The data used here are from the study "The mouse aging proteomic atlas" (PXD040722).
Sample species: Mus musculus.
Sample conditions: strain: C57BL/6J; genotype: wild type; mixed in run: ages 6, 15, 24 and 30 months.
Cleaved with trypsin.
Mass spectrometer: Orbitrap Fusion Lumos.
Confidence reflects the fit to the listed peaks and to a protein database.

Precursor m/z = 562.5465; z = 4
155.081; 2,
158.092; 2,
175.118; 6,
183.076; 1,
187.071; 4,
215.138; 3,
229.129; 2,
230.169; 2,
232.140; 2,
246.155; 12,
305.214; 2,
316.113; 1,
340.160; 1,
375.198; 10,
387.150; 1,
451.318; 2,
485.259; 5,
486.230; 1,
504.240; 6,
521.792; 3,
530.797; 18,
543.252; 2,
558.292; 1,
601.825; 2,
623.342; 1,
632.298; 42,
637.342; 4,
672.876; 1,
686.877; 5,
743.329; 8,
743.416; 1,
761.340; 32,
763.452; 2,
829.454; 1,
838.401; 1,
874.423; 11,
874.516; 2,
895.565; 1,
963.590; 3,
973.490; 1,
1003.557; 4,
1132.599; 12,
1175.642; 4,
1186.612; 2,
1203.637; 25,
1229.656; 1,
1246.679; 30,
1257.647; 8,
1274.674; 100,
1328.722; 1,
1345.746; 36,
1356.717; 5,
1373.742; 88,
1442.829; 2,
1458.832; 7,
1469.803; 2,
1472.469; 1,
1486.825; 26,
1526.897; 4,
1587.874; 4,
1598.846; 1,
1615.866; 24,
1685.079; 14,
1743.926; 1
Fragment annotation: 175.12 -> y1; 246.16 -> y2; 375.20 -> y3; 504.24 -> y4; 632.30 -> y6; 761.34 -> y7; 874.42 -> y8; 973.49 -> y9; 558.29 -> y11^2+; 874.52 -> b4; 1003.56 -> b5; 1132.60 -> b6; 1203.64 -> b7; 1274.67 -> b8; 1373.74 -> b9; 1486.83 -> b10; 1615.87 -> b11; 1743.93 -> b13; 158.09 -> y1-NH3; 229.13 -> y2-NH3; 486.23 -> y4-H2O; 543.25 -> y5-H2O; 743.33 -> y7-H2O; 1186.61 -> b7-NH3; 1257.65 -> b8-NH3; 1356.72 -> b9-NH3; 1469.80 -> b10-NH3; 1598.85 -> b11-NH3; 1175.64 -> a7; 1246.68 -> a8; 1345.75 -> a9; 1458.83 -> a10; 1587.87 -> a11; 187.07 -> internal-GE; 316.11 -> internal-GEE; 387.15 -> internal-QEE; 305.21 -> tag ion
First choice: [TMTpro]-RRQEEEAAVLEAGEEAR, very high, 99%
Mods: a TMTpro tag on the N-terminus; Formula: C86[13C]7H156N28[15N]2O34; Monoisotopic mass: 2246.1576 Da; Precursor error: -0.3 ppm; Matched intensity: 86%; Bond coverage: 12 of 16; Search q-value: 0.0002; Protein: Myosin-14 (Myh14, Q6URW6); Observed mass: 2246.157 Da